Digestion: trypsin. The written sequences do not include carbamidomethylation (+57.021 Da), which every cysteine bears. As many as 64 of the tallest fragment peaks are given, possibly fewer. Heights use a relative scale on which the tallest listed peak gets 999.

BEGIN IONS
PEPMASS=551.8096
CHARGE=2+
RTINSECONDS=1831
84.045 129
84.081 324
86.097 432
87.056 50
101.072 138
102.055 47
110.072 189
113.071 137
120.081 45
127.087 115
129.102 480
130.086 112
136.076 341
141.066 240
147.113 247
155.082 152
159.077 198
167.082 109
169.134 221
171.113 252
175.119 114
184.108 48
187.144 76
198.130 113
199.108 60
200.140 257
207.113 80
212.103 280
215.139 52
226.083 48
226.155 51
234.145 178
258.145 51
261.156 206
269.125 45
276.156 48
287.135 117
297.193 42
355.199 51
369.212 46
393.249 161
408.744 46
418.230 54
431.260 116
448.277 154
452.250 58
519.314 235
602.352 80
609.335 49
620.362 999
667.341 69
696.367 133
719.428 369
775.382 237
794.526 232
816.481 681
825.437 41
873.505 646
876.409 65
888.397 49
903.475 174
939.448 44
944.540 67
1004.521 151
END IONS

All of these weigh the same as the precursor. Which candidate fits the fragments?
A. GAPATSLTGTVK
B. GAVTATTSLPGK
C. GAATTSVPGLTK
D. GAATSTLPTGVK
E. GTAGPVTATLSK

Answer: E (GTAGPVTATLSK).

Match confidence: secure
Identified fragments: y1 147.113 | y2 234.145 | y4 448.277 | y5 519.314 | y6 620.362 | y7 719.428 | y8 816.481 | y8^2 408.744 | y9 873.505 | y10 944.540 | b2 159.077 | b4 287.135 | y1-H2O 129.102 | y1-NH3 130.086 | y6-H2O 602.352 | b2-H2O 141.066 | b3-H2O 212.103 | b4-H2O 269.125 | internal-GP-CO 127.087 | internal-GP 155.082 | internal-TL-CO 187.144 | internal-TL 215.139 | internal-GPVT 355.199 | internal-PVTA 369.212 | imm. K-NH3 84.081 | imm. L/I 86.097